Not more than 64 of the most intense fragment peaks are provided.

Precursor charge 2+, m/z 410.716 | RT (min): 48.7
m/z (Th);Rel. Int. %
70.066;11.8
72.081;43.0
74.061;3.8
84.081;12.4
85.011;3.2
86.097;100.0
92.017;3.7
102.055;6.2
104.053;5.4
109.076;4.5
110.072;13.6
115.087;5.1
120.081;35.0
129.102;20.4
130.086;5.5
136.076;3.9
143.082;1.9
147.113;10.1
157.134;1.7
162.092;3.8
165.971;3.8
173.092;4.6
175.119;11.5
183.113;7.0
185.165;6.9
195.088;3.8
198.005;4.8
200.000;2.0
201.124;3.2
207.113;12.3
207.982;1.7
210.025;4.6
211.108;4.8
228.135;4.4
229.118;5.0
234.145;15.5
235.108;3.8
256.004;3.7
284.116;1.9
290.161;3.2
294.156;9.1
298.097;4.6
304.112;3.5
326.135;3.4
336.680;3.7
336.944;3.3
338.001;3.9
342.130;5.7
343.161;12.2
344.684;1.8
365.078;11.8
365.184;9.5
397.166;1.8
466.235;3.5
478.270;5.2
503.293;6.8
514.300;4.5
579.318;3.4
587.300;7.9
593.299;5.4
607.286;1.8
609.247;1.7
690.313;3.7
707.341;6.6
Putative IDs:
1. LNDLMSK | 99%
Mods: none
Elemental formula: C34H61N9O12S
Backbone bonds with an ion: 6 of 6
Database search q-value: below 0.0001
Organism: Pseudomonas aeruginosa
Measured neutral mass: 819.417 Da
Labelled peaks: imm(K-NH3) (84.081), imm(L/I) (86.097), imm(M) (104.053), y1-H2O (129.102), y1-NH3 (130.086), y1 (147.113), b2-NH3 (211.108), b2 (228.135), y2 (234.145), b3-NH3 (326.135), b3 (343.161), y3 (365.184), y4 (478.270), y5 (593.299), y6-NH3 (690.313), y6 (707.341)

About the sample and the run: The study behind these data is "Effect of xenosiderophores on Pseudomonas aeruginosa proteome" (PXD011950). Taxon: Pseudomonas aeruginosa PAO1. Recorded for this sample: strain: PAO1; material: cell lysate; medium: iron-starvation medium. Digestion: trypsin. Recorded on Q Exactive.